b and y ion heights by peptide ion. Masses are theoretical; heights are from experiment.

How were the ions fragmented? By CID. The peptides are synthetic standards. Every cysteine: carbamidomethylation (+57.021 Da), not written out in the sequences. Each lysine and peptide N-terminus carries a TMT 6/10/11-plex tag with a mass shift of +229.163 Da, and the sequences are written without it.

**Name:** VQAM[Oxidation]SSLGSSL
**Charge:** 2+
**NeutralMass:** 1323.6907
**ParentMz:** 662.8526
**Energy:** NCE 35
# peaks
219.134 (12) [y2]
306.166 (5) [y3]
329.239 (10) [b1]
363.187 (17) [y4]
457.297 (10) [b2]
476.271 (24) [y5]
528.334 (12) [b3]
563.304 (12) [y6]
650.336 (15) [y7]
675.370 (29) [b4]
762.402 (17) [b5]
797.371 (7) [y8]
849.434 (51) [b6]
868.408 (7) [y9]
962.518 (100) [b7]
996.467 (7) [y10]
1019.539 (41) [b8]
1106.571 (29) [b9]

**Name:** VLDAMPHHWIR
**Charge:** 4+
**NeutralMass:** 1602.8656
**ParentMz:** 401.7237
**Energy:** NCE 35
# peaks
175.119 (1) [y1]
282.489 (9) [y6+++]
326.169 (2) [y7+++]
329.239 (4) [b1]
349.848 (14) [y8+++]
374.704 (4) [y5++]
388.191 (3) [y9+++]
423.230 (100) [y6++]
442.323 (5) [b2]
488.750 (9) [y7++]
524.269 (11) [y8++]
557.350 (10) [b3]
581.782 (7) [y9++]
611.341 (3) [y4]
628.387 (27) [b4]
759.427 (1) [b5]

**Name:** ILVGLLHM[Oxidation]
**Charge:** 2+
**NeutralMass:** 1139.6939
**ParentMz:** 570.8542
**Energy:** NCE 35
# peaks
166.053 (1) [y1]
303.112 (26) [y2]
343.254 (5) [b1]
416.196 (7) [y3]
456.338 (5) [b2]
488.331 (87) [b7++]
529.280 (6) [y4]
555.407 (8) [b3]
586.302 (4) [y5]
612.428 (8) [b4]
685.370 (2) [y6]
725.512 (42) [b5]
798.454 (4) [y7]
838.596 (100) [b6]
975.655 (6) [b7]

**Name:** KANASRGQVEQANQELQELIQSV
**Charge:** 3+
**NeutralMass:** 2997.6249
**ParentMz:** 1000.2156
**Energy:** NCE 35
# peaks
543.843 (1) [b6++]
636.383 (2) [b8++]
750.438 (9) [b10++]
814.468 (100) [b11++]
816.446 (2) [y7]
849.986 (9) [b12++]
907.008 (9) [b13++]
929.530 (1) [y8]
971.037 (8) [b14++]
1035.558 (21) [b15++]
1078.551 (2) [y19++]
1092.100 (25) [b16++]
1156.130 (21) [b17++]
1220.651 (29) [b18++]
1277.193 (44) [b19++]
1333.735 (52) [b20++]
1397.764 (3) [b21++]

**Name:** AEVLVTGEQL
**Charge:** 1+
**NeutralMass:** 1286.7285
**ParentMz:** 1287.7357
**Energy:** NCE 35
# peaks
430.250 (28) [b2]
529.318 (43) [b3]
547.272 (1) [y5]
642.402 (82) [b4]
741.471 (100) [b5]
759.425 (1) [y7]
842.518 (50) [b6]
899.540 (19) [b7]
1028.583 (88) [b8]
1156.641 (79) [b9]